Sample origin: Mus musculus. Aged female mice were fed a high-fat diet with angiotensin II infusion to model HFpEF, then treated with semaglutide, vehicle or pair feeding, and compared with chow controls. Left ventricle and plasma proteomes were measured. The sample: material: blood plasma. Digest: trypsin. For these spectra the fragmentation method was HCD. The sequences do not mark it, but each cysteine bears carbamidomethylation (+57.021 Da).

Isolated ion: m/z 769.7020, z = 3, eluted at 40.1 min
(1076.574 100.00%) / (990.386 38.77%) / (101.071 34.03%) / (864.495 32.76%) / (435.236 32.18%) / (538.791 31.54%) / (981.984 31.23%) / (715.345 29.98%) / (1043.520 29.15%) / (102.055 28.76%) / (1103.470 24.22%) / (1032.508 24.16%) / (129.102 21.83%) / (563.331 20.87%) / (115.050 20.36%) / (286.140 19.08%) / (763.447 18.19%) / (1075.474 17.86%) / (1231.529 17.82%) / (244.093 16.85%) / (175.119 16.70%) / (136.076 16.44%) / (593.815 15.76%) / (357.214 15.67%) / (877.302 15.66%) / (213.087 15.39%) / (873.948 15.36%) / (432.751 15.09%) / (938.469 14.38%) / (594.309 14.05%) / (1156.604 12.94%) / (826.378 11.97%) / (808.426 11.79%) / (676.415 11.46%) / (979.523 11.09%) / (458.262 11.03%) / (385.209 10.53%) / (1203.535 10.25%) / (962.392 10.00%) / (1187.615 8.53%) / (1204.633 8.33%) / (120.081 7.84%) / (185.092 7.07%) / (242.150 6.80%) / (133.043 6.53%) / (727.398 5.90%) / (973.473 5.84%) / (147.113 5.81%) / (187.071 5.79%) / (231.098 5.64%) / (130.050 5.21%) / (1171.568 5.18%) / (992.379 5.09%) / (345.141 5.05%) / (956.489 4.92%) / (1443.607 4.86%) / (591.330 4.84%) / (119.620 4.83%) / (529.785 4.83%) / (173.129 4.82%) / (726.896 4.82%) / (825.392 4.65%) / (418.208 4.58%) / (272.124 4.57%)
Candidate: unidentified
Observed mass: 2306.084 Da